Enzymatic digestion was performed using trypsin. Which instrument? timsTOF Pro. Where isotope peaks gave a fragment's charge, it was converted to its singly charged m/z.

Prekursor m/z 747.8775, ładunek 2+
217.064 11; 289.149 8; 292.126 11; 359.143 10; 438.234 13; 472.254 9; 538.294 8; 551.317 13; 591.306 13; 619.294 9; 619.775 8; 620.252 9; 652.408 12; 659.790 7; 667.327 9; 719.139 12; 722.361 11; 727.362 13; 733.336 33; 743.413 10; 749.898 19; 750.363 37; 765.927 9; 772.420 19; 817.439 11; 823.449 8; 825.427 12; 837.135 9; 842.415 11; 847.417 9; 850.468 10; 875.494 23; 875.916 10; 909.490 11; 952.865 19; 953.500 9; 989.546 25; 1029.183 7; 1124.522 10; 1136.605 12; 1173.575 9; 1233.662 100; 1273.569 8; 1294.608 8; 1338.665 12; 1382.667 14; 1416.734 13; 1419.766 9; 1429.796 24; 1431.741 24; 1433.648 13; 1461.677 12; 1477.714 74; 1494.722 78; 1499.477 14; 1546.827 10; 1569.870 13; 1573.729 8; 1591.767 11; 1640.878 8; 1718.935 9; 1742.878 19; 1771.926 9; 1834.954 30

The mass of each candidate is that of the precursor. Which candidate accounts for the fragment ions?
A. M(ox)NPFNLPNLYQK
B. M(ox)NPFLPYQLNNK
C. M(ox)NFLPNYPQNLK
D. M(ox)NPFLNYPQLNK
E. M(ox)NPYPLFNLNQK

Candidate A. The b and y ions that match come to 9 for A, 5 for B, 3 for C, 6 for D and 3 for E.

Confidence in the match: 99%
Matched peaks:
b3: 359.14
y3: 438.23
int. PFNL: 472.25
y4: 551.32
b5: 620.25
b6: 733.34
y7: 875.49
y8: 989.55
y9: 1136.61
y10: 1233.66